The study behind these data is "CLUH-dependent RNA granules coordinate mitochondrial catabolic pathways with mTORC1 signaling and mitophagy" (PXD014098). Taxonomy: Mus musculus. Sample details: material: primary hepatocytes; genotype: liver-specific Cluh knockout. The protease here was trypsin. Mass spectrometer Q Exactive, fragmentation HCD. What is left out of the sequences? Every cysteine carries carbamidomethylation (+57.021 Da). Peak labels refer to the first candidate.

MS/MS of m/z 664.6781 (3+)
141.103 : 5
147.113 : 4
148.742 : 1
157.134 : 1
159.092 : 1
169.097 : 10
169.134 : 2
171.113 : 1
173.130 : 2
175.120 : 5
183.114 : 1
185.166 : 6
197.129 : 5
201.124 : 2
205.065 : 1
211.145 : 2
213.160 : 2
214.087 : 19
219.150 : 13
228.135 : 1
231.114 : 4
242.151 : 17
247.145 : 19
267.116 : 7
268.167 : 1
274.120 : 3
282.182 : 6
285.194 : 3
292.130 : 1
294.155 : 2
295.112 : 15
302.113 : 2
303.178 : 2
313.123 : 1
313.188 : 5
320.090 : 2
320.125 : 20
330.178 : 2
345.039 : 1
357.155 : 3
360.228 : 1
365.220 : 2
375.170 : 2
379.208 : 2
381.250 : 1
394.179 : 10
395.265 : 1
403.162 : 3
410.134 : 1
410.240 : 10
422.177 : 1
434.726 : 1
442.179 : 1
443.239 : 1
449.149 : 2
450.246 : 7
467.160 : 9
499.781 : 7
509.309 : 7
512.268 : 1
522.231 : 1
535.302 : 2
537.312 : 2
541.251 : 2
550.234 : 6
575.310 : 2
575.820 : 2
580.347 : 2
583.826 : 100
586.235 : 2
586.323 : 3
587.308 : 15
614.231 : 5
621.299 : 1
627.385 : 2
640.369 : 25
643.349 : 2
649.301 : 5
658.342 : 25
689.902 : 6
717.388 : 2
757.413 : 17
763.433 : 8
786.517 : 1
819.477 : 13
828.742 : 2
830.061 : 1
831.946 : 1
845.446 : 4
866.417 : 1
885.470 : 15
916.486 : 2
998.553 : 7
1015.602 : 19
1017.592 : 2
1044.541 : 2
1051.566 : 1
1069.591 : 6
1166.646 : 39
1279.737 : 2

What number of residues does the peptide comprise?
17 residues.

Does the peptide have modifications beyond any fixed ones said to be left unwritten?
Yes, list oxidation on M4.

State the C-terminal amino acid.
The residue is arginine (R).

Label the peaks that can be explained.
583.826 → y(10)^2+
1166.646 → y(10)
640.369 → y(11)^2+
658.342 → y(5)
320.125 → b(3)
247.145 → FV internal
242.151 → LQ internal
757.413 → y(6)
885.470 → y(7)
295.112 → FM[Oxidation] internal
587.308 → y(4)
219.150 → FV-28 internal
410.240 → PALQ internal
394.179 → M[Oxidation]FV internal
169.097 → PA internal
467.160 → b(4)
763.433 → y(13)^2+
499.781 → y(8)^2+
998.553 → y(8)
267.116 → FM[Oxidation]-28 internal
450.246 → y(3)
509.309 → PALQV internal
282.182 → IPA internal
689.902 → y(12)^2+
550.234 → b(5)-64
1069.591 → y(9)
185.166 → VI-28 internal
313.188 → ALQ internal
141.103 → PA-28 internal
614.231 → b(5)
649.301 → b(6)-64
175.120 → y(1)
403.162 → b(4)-64
303.178 → y(2)
643.349 → p-64^3+
449.149 → b(4)-18
535.302 → y(9)^2+
379.208 → y(6)^2+
1279.737 → y(11)
213.160 → VI internal
302.113 → b(3)-18
580.347 → PALQVA internal
575.310 → y(10)-17^2+
586.235 → a(5)
541.251 → FM[Oxidation]FV internal
211.145 → IP internal
294.155 → y(4)^2+
292.130 → a(3)
360.228 → FVI internal
381.250 → VIPA internal
171.113 → VA internal
395.265 → IPAL internal
443.239 → y(7)^2+
442.179 → FM[Oxidation]F internal
228.135 → QV internal
434.726 → y(7)-17^2+

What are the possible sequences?
GDFM[Oxidation]FVIPALQVAHFQR
Estimated confidence: 99%

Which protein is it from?
Pyrethroid hydrolase Ces2a (Ces2a, Q8QZR3), residues 411 to 427; it is shared, with other genes numbering 2.

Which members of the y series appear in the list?
y1, y2, y3, y4, y5, y6, y7, y8, y9, y10, y11, y12 and y13.

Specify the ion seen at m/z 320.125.
The peak at m/z 320.125 is b(3): the first 3 residues (GDF), charge 1+.